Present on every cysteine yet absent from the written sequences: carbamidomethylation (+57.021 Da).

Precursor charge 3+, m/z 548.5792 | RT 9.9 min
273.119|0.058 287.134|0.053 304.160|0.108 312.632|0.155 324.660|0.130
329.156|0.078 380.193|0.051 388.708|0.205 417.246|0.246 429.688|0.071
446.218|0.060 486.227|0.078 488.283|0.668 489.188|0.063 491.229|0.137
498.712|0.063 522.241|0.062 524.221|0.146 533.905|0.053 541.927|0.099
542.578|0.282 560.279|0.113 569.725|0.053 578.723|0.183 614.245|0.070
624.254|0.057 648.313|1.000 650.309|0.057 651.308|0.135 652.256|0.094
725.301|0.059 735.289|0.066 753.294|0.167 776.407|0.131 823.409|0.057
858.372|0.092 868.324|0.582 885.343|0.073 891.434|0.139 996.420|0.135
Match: GDRCYTDKCAIER, 99%
Modifications: only the fixed ones
Elemental formula: C65H106N22O24S2
Theoretical neutral mass: 1642.7192 Da
Error: -2.1 ppm
Intensity explained: 80%
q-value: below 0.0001
Protein match: Small ribosomal subunit protein uS4A (rpsD1, Q1D749)
Residues: 23-35
Taxon: Myxococcus xanthus
Precursor neutral mass: 1642.716 Da
Interpreted peaks: 287.134 -> y(2)-NH3, 304.160 -> y(2), 324.660 -> y(5)^2, 329.156 -> b(3), 380.193 -> y(6)-NH3^2, 388.708 -> y(6)^2, 417.246 -> y(3), 446.218 -> y(7)^2, 488.283 -> y(4), 489.188 -> b(4), 491.229 -> y(11)^3, 498.712 -> b(8)^2, 542.578 -> precursor-H2O^3, 569.725 -> b(9)-H2O^2, 578.723 -> b(9)^2, 614.245 -> b(10)^2, 624.254 -> a(5), 648.313 -> y(5), 652.256 -> b(5), 725.301 -> a(6), 735.289 -> b(6)-H2O, 753.294 -> b(6), 776.407 -> y(6), 868.324 -> b(7), 891.434 -> y(7), 996.420 -> b(8)

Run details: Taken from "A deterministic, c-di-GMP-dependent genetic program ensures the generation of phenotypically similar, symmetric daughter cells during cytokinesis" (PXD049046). Source species: Myxococcus xanthus. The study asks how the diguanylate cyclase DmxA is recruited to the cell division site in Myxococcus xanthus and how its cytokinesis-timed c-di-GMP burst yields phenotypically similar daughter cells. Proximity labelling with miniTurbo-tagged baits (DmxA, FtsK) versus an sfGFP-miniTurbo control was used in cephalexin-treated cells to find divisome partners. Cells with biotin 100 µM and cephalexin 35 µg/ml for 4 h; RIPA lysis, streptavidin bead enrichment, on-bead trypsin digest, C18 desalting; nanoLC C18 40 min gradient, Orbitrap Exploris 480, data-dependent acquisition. Sample conditions: material: cells; treatment: biotin 100 µM and cephalexin 35 µg/ml; time: 4 h; medium: 1% CTT liquid medium; extract: streptavidin enrichment of biotinylated proteins, on-bead tryptic digest. The protease used was trypsin. MS/MS on Orbitrap Exploris 480, fragmentation by HCD.